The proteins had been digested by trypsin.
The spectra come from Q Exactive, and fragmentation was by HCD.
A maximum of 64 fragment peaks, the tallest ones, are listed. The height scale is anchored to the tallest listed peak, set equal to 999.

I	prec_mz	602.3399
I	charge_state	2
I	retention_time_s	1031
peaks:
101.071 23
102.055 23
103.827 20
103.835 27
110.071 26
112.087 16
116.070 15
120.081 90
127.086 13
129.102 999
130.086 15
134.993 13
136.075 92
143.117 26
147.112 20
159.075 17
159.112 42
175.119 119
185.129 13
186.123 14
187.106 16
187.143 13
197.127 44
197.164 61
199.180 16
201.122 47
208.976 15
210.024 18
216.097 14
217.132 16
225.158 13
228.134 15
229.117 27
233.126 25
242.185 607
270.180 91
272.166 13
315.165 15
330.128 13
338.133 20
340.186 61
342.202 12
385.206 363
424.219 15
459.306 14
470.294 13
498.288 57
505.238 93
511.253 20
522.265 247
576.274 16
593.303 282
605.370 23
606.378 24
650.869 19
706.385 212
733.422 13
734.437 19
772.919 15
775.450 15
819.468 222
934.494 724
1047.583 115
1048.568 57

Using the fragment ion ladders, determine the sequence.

A neutral mass of 1202.665 Da follows from the precursor at m/z 602.3399 with charge 2+.

y series, read from the C-terminus, starting from water plus a proton (19.018):
y1 175.119: +156.101 = R
y ion 522.265: +347.146 = unidentified residues
y ion 593.303: +71.038 = A
y ion 706.385: +113.082 = L/I
y ion 819.468: +113.083 = L/I
y ion 934.494: +115.026 = D
y ion 1047.583: +113.089 = L/I
Beyond the last y ion, up to the whole peptide (MH+): 156.09 = V with the terminal +57.02

The b ions, taken from the N-terminus, build up from a proton (1.007):
b2 270.180: +269.173 = possibly L/I + R
b3 385.206: +115.026 = D
b4 498.288: +113.082 = L/I

What the steps support is (cam)-VLDLLA<gap 347.146>R; they leave the rest open. Any L could be I.

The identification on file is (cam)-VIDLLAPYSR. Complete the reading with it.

- PYS: calculated 347.148, observed 347.146
Calculated mass 1202.666 Da; observed 1202.665 Da.

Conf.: 90%
Matched peaks: 175.119 -> y1; 522.265 -> y4; 593.303 -> y5; 706.385 -> y6; 819.468 -> y7; 934.494 -> y8; 1047.583 -> y9; 270.180 -> b2; 385.206 -> b3; 498.288 -> b4; 505.238 -> y4-NH3; 576.274 -> y5-NH3; 129.102 -> a1; 242.185 -> a2; 470.294 -> a4; 185.129 -> internal LA; 201.122 -> internal ID-CO; 229.117 -> internal ID; 342.202 -> internal IDL; 112.087 -> immonium R-NH3; 136.075 -> immonium Y